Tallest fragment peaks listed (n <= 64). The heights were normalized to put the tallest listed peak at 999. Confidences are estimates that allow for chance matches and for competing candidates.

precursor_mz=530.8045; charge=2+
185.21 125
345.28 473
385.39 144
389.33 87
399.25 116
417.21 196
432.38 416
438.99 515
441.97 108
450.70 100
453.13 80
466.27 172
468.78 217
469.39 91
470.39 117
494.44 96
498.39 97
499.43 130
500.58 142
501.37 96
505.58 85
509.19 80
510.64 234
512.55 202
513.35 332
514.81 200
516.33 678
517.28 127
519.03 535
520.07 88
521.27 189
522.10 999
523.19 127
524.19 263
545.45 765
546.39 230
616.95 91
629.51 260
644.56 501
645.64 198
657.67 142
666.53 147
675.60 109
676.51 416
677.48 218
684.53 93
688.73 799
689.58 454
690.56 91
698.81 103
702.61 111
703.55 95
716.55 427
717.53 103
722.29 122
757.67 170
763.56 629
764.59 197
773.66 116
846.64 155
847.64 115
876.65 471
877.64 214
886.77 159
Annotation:
* 522.10 = precursor-H2O++
* 545.45 = y5+
* 516.33 = b5+
* 644.56 = y6+
* 345.28 = y3+
* 716.55 = b7+
* 432.38 = y4+
* 629.51 = b6+
* 546.39 = y5+ isotope
* 645.64 = y6+ isotope
* 417.21 = b4+
* 757.67 = y7+
* 517.28 = b5+ isotope
* 399.25 = b4-H2O+
* 717.53 = b7+ isotope
* 498.39 = b5-H2O+
* 389.33 = a4+
Call: SSELVISGLR
Est. probability: 0.99
Could also be: nothing close
Mods: none
Monoisotopic mass: 1059.5924 Da
Explained intensity: 38%
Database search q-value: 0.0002
Protein match: Uncharacterized protein (SELMODRAFT_425597, D8STM0)
Residues: 448-457
Organism: Selaginella moellendorffii
Residues whose order the peaks leave open: S1-E3, G8-R10

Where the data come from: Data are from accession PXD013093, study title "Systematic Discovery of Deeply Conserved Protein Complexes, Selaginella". The sample analysed here came from Selaginella moellendorffii. Recorded for this sample: run type: fraction series; material: green tissue; extract: native protein extract, size exclusion chromatography; fraction: SEC fraction 03. Protease used: trypsin. Run on Orbitrap Fusion Lumos. Low-resolution MS/MS; allow 0.5 m/z on fragment masses.